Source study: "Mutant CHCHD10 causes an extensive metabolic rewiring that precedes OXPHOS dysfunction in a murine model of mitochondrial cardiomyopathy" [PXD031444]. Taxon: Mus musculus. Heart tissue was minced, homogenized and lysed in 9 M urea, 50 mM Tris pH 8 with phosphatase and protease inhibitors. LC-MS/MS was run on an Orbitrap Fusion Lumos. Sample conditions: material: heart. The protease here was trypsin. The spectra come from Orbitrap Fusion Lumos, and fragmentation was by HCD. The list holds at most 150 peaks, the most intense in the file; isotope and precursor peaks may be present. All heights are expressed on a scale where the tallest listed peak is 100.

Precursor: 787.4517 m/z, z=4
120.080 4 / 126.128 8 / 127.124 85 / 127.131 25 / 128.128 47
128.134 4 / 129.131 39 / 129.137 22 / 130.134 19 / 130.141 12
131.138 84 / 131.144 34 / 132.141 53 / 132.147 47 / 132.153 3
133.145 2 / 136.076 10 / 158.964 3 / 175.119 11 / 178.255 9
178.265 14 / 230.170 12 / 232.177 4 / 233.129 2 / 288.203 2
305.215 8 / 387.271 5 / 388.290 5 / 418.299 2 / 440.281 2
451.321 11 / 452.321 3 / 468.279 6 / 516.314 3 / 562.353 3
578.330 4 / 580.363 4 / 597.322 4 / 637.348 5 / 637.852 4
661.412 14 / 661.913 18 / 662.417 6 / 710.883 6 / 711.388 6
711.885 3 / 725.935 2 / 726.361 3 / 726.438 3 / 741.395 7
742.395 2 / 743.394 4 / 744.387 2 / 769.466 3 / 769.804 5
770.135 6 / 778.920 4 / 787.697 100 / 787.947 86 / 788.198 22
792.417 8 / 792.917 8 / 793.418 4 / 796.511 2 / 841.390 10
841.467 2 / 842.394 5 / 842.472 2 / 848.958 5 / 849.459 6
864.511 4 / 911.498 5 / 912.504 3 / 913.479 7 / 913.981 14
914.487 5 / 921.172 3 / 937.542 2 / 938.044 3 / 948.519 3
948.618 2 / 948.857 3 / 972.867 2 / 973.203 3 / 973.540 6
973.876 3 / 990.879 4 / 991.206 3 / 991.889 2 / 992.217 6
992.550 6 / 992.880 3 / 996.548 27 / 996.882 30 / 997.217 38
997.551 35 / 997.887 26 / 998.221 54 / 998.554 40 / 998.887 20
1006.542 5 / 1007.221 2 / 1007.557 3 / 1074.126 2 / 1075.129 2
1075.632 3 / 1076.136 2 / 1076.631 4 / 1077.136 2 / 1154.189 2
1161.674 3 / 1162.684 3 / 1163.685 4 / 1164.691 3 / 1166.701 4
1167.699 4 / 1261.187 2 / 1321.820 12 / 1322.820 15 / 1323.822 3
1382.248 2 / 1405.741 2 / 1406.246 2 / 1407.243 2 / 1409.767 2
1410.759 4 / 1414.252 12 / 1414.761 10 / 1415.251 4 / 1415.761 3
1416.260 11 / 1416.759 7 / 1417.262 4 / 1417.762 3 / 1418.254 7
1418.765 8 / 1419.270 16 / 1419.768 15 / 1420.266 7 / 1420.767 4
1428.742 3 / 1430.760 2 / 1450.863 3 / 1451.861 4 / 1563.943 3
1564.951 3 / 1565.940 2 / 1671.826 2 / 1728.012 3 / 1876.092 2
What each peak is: 120.080: immonium F, 126.128: tag reporter, 127.124: tag reporter, 127.131: tag reporter, 128.128: tag reporter, 128.134: tag reporter, 129.131: tag reporter, 129.137: tag reporter, 130.134: tag reporter, 130.141: tag reporter, 131.138: tag reporter, 131.144: tag reporter, 132.141: tag reporter, 132.147: tag reporter, 132.153: tag reporter, 133.145: tag reporter, 136.076: immonium Y, 175.119: y(1), 288.203: y(2), 305.215: cleaved tag, 387.271: y(3), 440.281: a(1), 468.279: b(1), 516.314: y(4), 597.322: b(2), 637.348: b(5)²⁺, 637.852: b(5)²⁺ 13C, 661.412: y(8)²⁺, 661.913: y(8)²⁺ 13C, 662.417: y(8)²⁺ 13C2, 710.883: b(6)²⁺, 711.388: b(6)²⁺ 13C, 711.885: b(6)²⁺ 13C2, 725.935: y(9)²⁺, 726.361: b(3), 726.438: y(9)²⁺ 13C, 769.466: y(13)³⁺, 769.804: y(13)³⁺ 13C, 770.135: y(13)³⁺ 13C2, 792.417: b(7)²⁺, 792.917: b(7)²⁺ 13C, 793.418: b(7)²⁺ 13C2, 841.390: b(4), 842.394: b(4) 13C, 848.958: b(8)²⁺, 849.459: b(8)²⁺ 13C, 913.479: b(9)²⁺, 913.981: b(9)²⁺ 13C, 914.487: b(9)²⁺ 13C2, 937.542: y(12)²⁺, 938.044: y(12)²⁺ 13C, 948.618: y(5), 1321.820: y(8), 1322.820: y(8) 13C, 1323.822: y(8) 13C2, 1450.863: y(9), 1451.861: y(9) 13C, 1563.943: y(10), 1564.951: y(10) 13C
First choice: (tmtpro)-YEEDK(tmtpro)FYLEPYLK(tmtpro)EVIR, 0.90
PTMs: a TMTpro tag on the N-terminus, a TMTpro tag on K5 and a TMTpro tag on K13
Precursor mass error: +8.1 ppm
Explained intensity: 47%
Backbone bonds with an ion: 14 of 16
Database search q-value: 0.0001
Protein: Cytochrome b-c1 complex subunit 7 (Uqcrb, Q9D855)
Species: Mus musculus
Precursor neutral mass: 3145.778 Da